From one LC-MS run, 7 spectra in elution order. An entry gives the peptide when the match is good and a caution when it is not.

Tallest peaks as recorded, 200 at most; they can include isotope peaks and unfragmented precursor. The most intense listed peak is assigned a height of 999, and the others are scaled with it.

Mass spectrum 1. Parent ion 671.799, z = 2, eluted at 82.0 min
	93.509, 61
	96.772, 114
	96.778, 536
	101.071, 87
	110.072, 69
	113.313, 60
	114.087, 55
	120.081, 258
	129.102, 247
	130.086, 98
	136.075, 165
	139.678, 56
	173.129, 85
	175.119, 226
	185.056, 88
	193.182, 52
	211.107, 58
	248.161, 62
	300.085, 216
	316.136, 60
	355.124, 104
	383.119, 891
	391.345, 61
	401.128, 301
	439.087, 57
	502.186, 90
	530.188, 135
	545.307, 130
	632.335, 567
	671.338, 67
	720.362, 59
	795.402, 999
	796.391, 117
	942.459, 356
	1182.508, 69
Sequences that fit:
#1 SN[Ammonia-loss]DTFYSLQER (favoured)
Peak labels: y1 (175.119); y4 (545.307); y5 (632.335); y6 (795.402); y7 (942.459); b2 (185.056); b3 (300.085); b4 (401.128); b4-H2O (383.119); b5-H2O (530.188); imm Q (101.071); imm F (120.081); imm Y (136.075)

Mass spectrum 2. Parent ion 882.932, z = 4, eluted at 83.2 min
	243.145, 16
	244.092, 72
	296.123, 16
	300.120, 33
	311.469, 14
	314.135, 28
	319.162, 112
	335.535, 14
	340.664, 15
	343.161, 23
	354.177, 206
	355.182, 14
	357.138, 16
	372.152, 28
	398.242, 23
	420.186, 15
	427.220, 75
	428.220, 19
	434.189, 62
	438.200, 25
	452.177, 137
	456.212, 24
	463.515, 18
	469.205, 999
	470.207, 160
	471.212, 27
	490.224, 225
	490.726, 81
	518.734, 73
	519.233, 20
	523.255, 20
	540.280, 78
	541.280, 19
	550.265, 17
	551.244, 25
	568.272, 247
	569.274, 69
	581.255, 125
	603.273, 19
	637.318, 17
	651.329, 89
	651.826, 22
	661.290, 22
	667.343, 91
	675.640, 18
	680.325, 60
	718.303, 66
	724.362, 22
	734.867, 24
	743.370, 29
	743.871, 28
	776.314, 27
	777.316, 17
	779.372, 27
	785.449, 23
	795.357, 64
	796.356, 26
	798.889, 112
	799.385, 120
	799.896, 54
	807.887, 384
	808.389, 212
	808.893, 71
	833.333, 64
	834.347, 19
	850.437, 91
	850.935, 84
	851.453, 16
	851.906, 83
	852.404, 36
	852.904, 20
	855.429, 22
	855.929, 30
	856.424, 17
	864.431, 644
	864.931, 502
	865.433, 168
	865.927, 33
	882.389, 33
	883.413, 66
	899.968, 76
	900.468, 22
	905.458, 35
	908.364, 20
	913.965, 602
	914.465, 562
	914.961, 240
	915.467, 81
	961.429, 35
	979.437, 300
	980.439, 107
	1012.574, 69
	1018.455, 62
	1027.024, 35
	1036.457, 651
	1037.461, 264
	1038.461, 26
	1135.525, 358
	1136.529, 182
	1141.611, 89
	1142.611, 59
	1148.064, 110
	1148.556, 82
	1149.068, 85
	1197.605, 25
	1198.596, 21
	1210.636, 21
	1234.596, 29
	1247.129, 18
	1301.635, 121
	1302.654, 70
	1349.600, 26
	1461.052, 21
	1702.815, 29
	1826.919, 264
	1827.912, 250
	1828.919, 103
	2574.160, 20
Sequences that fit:
#1 AVVQIHHGGIEC[Carbamidomethyl]PSELVPQQDVVGPSDVFDN[Deamidated]GK (probable)
Share of listed intensity explained: 87% | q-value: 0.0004
Peak labels: y3 (319.162); y4 (434.189); y5 (581.255); y6 (680.325); y6^2 (340.664); y7 (795.357); y9 (979.437); y9^2 (490.224); y10 (1036.457); y10^2 (518.734); y11 (1135.525); y11^2 (568.272); y12 (1234.596); y16 (1702.815); y16^2 (851.906); b4 (398.242); b7 (785.449); b10 (1012.574); b11 (1141.611); b12 (1301.635); b12^2 (651.329); b14^2 (743.370); b15^2 (807.887); b16^2 (864.431); b17 (1826.919); b17^2 (913.965); b21^2 (1148.064); b22^2 (1197.605); b23^2 (1247.129); y9-H2O (961.429); y10-H2O (1018.455); b15-H2O^2 (798.889); b15-NH3^2 (799.385); b16-H2O^2 (855.429); b16-NH3^2 (855.929); b17-NH3^2 (905.458); int QD (244.092); int PSE-H2O (296.123); int PSD (300.120); int PSE (314.135); int QDV (343.161); int PQQ (354.177); int GPSD (357.138); int QQD (372.152); int PSEL (427.220); int PQQD (469.205); int PQQDVV (667.343); int PQQ iso1 (355.182); int PSEL iso1 (428.220); int PQQD iso1 (470.207); int PQQD iso2 (471.212); y9^2 iso1 (490.726); y10^2 iso1 (519.233); b12^2 iso1 (651.826); b14^2 iso1 (743.871); y7 iso1 (796.356); b15^2 iso1 (808.389); b15^2 iso2 (808.893); y16^2 iso1 (852.404); y16^2 iso2 (852.904); b16-NH3^2 iso1 (856.424); b16^2 iso1 (864.931); b16^2 iso2 (865.433); b16^2 iso3 (865.927); b17^2 iso1 (914.465); b17^2 iso2 (914.961); b17^2 iso3 (915.467); y9 iso1 (980.439); y10 iso1 (1037.461); y10 iso2 (1038.461); y11 iso1 (1136.529); b11 iso1 (1142.611); b21^2 iso1 (1148.556); b21^2 iso2 (1149.068); b17 iso1 (1827.912); b17 iso2 (1828.919)

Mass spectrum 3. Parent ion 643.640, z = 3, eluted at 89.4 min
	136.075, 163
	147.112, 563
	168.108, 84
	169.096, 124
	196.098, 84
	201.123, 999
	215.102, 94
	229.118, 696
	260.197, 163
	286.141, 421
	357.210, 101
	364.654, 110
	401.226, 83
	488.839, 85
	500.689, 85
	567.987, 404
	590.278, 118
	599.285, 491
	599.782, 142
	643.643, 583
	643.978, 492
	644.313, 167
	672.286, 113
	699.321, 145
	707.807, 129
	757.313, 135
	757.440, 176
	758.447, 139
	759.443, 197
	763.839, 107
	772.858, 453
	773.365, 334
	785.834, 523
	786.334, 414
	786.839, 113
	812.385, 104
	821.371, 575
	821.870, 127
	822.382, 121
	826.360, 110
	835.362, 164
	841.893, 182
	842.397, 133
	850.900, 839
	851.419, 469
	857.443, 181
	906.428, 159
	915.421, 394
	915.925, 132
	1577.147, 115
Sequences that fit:
#1 VEGVFAEPGSC[Carbamidomethyl]ASIAGVLK with a calcium ion in place of two protons (+37.947 Da); the site is not settled (uncertain)
Peak labels: y1 (147.112); y2 (260.197); y14^2 (699.321); y15^2 (772.858); y17^2 (850.900); y18^2 (915.421); b2 (229.118); b3 (286.141); y17-H2O^2 (841.893); y18-H2O^2 (906.428); a2 (201.123); p^3 (643.643); p^3 iso1 (643.978); p^3 iso2 (644.313); y15^2 iso1 (773.365); y17-H2O^2 iso1 (842.397); y18^2 iso1 (915.925)

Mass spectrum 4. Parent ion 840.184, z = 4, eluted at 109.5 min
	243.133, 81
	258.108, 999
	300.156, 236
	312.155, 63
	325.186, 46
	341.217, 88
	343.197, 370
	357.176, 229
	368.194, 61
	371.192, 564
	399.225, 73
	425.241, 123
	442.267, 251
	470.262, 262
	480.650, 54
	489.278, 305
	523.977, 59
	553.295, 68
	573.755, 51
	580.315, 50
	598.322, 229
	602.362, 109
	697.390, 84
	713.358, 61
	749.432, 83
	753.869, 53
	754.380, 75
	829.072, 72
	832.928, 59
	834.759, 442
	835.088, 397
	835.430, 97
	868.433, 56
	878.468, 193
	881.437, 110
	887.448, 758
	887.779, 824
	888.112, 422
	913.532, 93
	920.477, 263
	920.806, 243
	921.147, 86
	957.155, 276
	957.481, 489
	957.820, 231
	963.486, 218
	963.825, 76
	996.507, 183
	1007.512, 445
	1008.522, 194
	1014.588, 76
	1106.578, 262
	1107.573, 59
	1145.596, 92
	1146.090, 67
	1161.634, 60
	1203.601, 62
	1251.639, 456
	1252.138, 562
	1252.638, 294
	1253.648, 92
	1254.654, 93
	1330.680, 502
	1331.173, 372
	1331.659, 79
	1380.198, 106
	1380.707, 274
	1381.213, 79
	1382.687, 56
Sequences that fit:
#1 AGEIVQVGTPDEILRNPANEFVEEFIGKER via the M+1 peak (secure)
Share of listed intensity explained: 79% | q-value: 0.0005
Peak labels: y4 (489.278); y5 (602.362); y6 (749.432); y7 (878.468); y8 (1007.512); y9 (1106.578); y11 (1382.687); y14^2 (832.928); y19^2 (1145.596); y21^2 (1251.639); y21^3 (834.759); y22^3 (868.433); y23^2 (1330.680); y23^3 (887.448); y24^2 (1380.198); y24^3 (920.477); b3 (258.108); b4 (371.192); b5 (470.262); b6 (598.322); b7 (697.390); y15-NH3^2 (881.437); b6-H2O (580.315); a4 (343.197); a5 (442.267); int EI (243.133); int GEI (300.156); int IVQ (341.217); int GEIV (399.225); y21^3 iso1 (835.088); y21^3 iso2 (835.430); y23^3 iso1 (887.779); y23^3 iso2 (888.112); y24^3 iso1 (920.806); y24^3 iso2 (921.147); y8 iso1 (1008.522); y9 iso1 (1107.573); y19^2 iso1 (1146.090); y21^2 iso1 (1252.138); y21^2 iso2 (1252.638); y23^2 iso1 (1331.173); y24^2 iso1 (1380.707); y24^2 iso2 (1381.213)

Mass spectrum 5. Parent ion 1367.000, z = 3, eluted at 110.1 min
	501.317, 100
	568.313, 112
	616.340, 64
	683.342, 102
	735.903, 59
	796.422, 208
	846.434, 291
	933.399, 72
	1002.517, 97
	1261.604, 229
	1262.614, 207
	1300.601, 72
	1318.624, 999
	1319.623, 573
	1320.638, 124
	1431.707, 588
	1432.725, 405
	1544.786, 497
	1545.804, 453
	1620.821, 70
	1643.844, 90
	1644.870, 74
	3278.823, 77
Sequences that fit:
#1 LDPNKDLPDEQLEILC[Carbamidomethyl]ESGTDAVIIGGSDGVTEDNVLR via the M+2 peak (probable)
Share of listed intensity explained: 80% | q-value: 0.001
Peak labels: y4 (501.317); y5 (616.340); y7 (846.434); y9 (1002.517); y12 (1261.604); y13 (1318.624); y14 (1431.707); y15 (1544.786); y16 (1643.844); b5 (568.313); b6 (683.342); b7 (796.422); b14 (1620.821); y13-H2O (1300.601); y12 iso1 (1262.614); y13 iso1 (1319.623); y13 iso2 (1320.638)

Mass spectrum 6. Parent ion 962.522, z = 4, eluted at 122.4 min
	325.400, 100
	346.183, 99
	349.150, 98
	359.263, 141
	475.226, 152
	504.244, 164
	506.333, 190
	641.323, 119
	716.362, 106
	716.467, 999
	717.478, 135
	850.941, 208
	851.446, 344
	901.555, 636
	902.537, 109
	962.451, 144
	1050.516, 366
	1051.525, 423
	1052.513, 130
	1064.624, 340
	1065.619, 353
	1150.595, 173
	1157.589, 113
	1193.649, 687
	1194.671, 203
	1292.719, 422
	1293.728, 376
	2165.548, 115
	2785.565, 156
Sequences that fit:
#1 LFNEIEAEVKGEIVEVLVENGQLVEYGQPLFLVK via the M+2 peak (favoured)
#2 LFNEIEAEVKGEIVEVLVEN[Deamidated]GQLVEYGQPLFLVK via the M+1 peak (outside chance)
Peak labels for the first candidate: y3 (359.263); y4 (506.333); y6 (716.467); y8 (901.555); y9 (1064.624); y10 (1193.649); y11 (1292.719); b4 (504.244); b15^2 (850.941); int YGQ (349.150); b15^2 iso1 (851.446); y9 iso1 (1065.619); y11 iso1 (1293.728)

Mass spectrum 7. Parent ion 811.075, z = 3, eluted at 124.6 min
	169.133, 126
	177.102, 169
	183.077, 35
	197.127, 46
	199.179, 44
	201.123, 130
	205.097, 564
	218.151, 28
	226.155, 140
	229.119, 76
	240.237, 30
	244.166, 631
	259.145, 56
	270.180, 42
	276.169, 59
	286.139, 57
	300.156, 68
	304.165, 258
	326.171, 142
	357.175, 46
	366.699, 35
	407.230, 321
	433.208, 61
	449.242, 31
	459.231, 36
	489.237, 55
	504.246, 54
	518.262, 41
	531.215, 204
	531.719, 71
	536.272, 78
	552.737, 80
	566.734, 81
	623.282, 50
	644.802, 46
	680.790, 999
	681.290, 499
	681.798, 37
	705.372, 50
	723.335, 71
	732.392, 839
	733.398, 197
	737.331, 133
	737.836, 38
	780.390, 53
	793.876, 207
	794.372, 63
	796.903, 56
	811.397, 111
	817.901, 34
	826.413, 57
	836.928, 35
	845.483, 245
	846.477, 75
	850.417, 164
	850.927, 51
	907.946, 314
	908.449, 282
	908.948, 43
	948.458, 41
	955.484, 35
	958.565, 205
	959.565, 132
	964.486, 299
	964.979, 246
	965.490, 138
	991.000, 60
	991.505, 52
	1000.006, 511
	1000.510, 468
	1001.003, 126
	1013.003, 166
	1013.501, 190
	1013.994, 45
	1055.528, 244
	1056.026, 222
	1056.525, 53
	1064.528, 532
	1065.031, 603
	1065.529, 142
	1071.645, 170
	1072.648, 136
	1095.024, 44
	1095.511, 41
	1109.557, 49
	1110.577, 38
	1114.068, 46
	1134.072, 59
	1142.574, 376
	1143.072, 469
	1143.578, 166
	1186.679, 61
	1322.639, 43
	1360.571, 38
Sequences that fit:
#1 FGVEALYQDALDILLPVEYPK, carrying a calcium ion in place of two protons (+37.947 Da) at an undetermined site (probable)
Peak labels: y2 (244.166); y3 (407.230); y4 (536.272); y6 (732.392); y6^2 (366.699); y7 (845.483); y8 (958.565); y9 (1071.645); y10 (1186.679); y14^2 (826.413); y15^2 (907.946); y16^2 (964.486); y17^2 (1000.006); y18^2 (1064.528); y19^2 (1114.068); y20^2 (1142.574); b2 (205.097); b3 (304.165); b4 (433.208); b5 (504.246); b7 (780.390); b12 (1360.571); y2-H2O (226.155); y4-H2O (518.262); y14-NH3^2 (817.901); y16-H2O^2 (955.484); y17-H2O^2 (991.000); y18-H2O^2 (1055.528); y20-NH3^2 (1134.072); a2 (177.102); a3 (276.169); int PV-CO (169.133); int PV (197.127); int VE-CO (201.123); int VE (229.119); int GVE (286.139); int VEA (300.156); int PVE (326.171); int GVEA (357.175); int PVEY (489.237); y6 iso1 (733.398); y15^2 iso1 (908.449); y15^2 iso2 (908.948); y8 iso1 (959.565); y16^2 iso1 (964.979); y17-H2O^2 iso1 (991.505); y17^2 iso1 (1000.510); y17^2 iso2 (1001.003); y18-H2O^2 iso1 (1056.026); y18-H2O^2 iso2 (1056.525); y18^2 iso1 (1065.031); y18^2 iso2 (1065.529); y9 iso1 (1072.648); y20^2 iso1 (1143.072); y20^2 iso2 (1143.578)

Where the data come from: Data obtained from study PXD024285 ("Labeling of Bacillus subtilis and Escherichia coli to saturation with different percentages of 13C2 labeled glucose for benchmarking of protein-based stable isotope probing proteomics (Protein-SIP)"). The study's record names Escherichia coli and Bacillus subtilis subsp. subtilis 6051-HGW. Recorded for this sample: strain: ATCC 6051; material: cells; medium: Bacillus minimal medium with glucose; treatment: glucose-2-13C labeling; dose: 0% 13C2 glucose (natural abundance). Cleavage enzyme: trypsin. Mass spectrometer Q Exactive Plus, fragmentation HCD.